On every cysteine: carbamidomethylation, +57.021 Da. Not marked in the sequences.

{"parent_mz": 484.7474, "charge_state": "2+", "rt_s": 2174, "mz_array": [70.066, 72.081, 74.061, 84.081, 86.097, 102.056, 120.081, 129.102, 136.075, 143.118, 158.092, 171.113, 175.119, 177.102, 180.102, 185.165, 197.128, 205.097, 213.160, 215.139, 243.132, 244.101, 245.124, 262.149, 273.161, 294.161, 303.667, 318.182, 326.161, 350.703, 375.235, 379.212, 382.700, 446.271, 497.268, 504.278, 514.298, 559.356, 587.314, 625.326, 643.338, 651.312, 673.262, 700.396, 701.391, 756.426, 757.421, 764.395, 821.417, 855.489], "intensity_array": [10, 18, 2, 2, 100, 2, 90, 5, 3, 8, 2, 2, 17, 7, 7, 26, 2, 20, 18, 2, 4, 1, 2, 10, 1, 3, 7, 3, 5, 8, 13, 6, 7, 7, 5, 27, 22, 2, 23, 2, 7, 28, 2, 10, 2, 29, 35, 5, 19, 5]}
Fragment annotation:
175.119: y1
262.149: y2
375.235: y3
504.278: y4
651.312: y5
326.161: y5^2
764.395: y6
382.700: y6^2
821.417: y7
205.097: b2
318.182: b3
158.092: y1-NH3
245.124: y2-NH3
587.314: y5-CH4SO
294.161: y5-CH4SO^2
700.396: y6-CH4SO
350.703: y6-CH4SO^2
757.421: y7-CH4SO
177.102: a2
143.118: internal GL-CO
171.113: internal GL
215.139: internal EL-CO
243.132: internal EL
86.097: immonium L/I
102.056: immonium E
120.081: immonium F
Peptide call: FGLM(+15.99)ELSR 99%
Modifications: oxidation on M4; Elemental formula: C42H69N11O13S; Theoretical neutral mass: 967.4797 Da; Precursor mass error: +0.6 ppm; Intensity explained: 70%; Observed mass: 967.480 Da

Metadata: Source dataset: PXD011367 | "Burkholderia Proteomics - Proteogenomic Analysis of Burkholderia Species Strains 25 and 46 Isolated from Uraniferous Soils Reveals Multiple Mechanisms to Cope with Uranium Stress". Sample source (organism): Burkholderia sp. H5.7(2011). Peptides were generated by digestion with trypsin. Instrument = Q Exactive.